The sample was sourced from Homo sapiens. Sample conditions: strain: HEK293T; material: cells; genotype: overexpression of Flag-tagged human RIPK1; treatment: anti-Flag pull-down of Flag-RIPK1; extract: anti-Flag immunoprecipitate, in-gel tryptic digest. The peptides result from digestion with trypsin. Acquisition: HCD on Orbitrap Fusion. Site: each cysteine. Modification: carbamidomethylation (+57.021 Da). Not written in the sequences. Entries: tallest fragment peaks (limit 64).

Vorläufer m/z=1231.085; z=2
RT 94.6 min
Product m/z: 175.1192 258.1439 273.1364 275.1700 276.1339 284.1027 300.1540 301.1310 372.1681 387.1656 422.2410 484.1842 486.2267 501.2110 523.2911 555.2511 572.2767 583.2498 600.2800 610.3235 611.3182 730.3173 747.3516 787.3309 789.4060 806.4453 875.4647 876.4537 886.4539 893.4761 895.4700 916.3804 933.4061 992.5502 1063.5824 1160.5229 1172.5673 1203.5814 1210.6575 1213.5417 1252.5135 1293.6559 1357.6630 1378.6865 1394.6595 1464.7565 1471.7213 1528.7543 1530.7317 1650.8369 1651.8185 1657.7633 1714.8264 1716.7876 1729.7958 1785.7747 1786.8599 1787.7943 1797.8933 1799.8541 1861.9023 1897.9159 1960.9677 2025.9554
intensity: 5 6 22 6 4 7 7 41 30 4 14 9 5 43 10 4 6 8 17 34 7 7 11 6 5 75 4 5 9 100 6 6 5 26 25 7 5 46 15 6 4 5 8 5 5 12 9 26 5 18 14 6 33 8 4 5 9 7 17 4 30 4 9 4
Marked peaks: 258.1439 is y2-NH3+ | 273.1364 is a2+ | 275.1700 is y2+ | 276.1339 is int. FQ | 284.1027 is b2-NH3+ | 300.1540 is int. AEV | 301.1310 is b2+ | 372.1681 is b3+ | 387.1656 is int. WAE | 422.2410 is y3+ | 484.1842 is b4-NH3+ | 501.2110 is b4+ | 523.2911 is y4+ | 583.2498 is b5-NH3+ | 600.2800 is b5+ | 610.3235 is y5+ | 730.3173 is b6-NH3+ | 747.3516 is b6+ | 787.3309 is b7-NH3+ | 789.4060 is y7-NH3+ | 806.4453 is y7+ | 875.4647 is y8-H2O+ | 876.4537 is y8-NH3+ | 893.4761 is y8+ | 916.3804 is b8-NH3+ | 933.4061 is b8+ | 992.5502 is y9+ | 1063.5824 is y10+ | 1210.6575 is y11+ | 1464.7565 is y14-CH4SO+ | 1471.7213 is y13+ | 1528.7543 is y14+ | 1714.8264 is y16+ | 1797.8933 is y17-CH4SO+ | 1861.9023 is y17+ | 1960.9677 is y18+
Proposed sequence: NWAEVFGEGNM(ox)FAVSPVSTFQK
How sure: confident, 99%
Molecular formula: C112H161N27O34S; Intensity explained: 75%; Cleavages seen: 16 of 21; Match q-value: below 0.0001; Source protein: Ubiquitin carboxyl-terminal hydrolase 24 (USP24, Q9UPU5); Residues: 254-275; Taxon: Homo sapiens; Observed mass: 2460.155 Da; Order taken from the database: N1-W2, G7-E8, N10-M11, P16-V17, Q21-K22